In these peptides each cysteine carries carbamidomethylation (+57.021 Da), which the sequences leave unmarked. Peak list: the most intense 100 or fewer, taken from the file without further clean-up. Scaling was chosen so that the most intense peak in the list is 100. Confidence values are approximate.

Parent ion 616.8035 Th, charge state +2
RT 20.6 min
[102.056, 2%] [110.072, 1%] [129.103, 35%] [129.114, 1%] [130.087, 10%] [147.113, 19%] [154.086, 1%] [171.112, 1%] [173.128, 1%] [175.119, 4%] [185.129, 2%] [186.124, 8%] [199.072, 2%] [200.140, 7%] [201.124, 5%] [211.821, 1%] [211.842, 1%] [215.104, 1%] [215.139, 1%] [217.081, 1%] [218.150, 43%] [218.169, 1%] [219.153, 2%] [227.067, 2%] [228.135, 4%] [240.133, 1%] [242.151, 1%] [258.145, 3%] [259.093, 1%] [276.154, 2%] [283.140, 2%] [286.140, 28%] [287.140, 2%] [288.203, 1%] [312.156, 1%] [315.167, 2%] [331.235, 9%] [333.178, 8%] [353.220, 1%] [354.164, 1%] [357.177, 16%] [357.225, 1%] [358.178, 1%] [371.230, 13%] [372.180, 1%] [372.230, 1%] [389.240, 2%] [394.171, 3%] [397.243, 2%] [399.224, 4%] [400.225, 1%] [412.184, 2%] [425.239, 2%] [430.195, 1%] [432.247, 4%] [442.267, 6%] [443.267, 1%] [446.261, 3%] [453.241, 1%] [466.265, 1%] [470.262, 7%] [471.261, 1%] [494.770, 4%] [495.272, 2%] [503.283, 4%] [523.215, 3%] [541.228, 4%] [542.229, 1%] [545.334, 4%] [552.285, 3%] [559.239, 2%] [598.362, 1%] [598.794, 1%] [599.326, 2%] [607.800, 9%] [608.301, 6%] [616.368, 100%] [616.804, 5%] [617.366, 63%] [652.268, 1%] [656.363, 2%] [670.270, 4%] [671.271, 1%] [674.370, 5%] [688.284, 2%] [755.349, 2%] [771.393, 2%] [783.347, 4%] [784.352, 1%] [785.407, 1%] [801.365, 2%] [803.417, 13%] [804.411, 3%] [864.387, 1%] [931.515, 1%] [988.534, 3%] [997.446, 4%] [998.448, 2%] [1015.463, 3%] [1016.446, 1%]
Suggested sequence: EDGKEEIVDAK (99%)
Calculated mass: 1231.5932 Da
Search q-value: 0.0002
Protein: Heat shock protein 90 (Heat shock protein HtpG)(High temperature protein G) (htpG, Q18D10)
Location: 231-241
Protein's organism: Clostridioides difficile
Precursor neutral mass: 1231.592 Da
Order not shown by the fragments: none
Fragment matches: 147.11 -> y1 | 218.15 -> y2 | 333.18 -> y3 | 432.25 -> y4 | 545.33 -> y5 | 674.37 -> y6 | 803.42 -> y7 | 931.52 -> y8 | 466.27 -> y8++ | 988.53 -> y9 | 494.77 -> y9++ | 552.29 -> y10++ | 430.20 -> b4 | 559.24 -> b5 | 688.28 -> b6 | 801.37 -> b7 | 1015.46 -> b9 | 129.10 -> y1-H2O | 130.09 -> y1-NH3 | 200.14 -> y2-H2O | 201.12 -> y2-NH3 | 315.17 -> y3-H2O | 656.36 -> y6-H2O | 785.41 -> y7-H2O | 227.07 -> b2-H2O | 412.18 -> b4-H2O | 541.23 -> b5-H2O | 670.27 -> b6-H2O | 783.35 -> b7-H2O | 997.45 -> b9-H2O | 102.06 -> a1 | 217.08 -> a2 | 607.80 -> prec-H2O++ | 616.80 -> prec++ | 186.12 -> GK internal | 215.10 -> VD internal | 240.13 -> KE-H2O internal | 258.15 -> KE internal | 259.09 -> EE internal | 286.14 -> VDA internal | 372.18 -> EEI internal | 399.22 -> IVDA internal | 219.15 -> y2 M+1 | 400.23 -> IVDA internal M+1 | 495.27 -> y9++ M+1 | 542.23 -> b5-H2O M+1 | 608.30 -> prec-H2O++ M+1 | 671.27 -> b6-H2O M+1 | 784.35 -> b7-H2O M+1 | 998.45 -> b9-H2O M+1

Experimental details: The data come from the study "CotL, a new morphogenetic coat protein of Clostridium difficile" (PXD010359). The sample is from Clostridioides difficile 630. Spore protein pellets in 8 M urea/100 mM NH4HCO3, sonicated, reduced (TCEP), alkylated (iodoacetamide), digested with Lys-C then trypsin, C18 desalted; nLC-1000 coupled to Q Exactive HF, DDA. The sample: strain: 630; material: spores; extract: total spore proteins, urea 8 M. The protease used was trypsin. Which instrument and fragmentation? Q Exactive HF and HCD.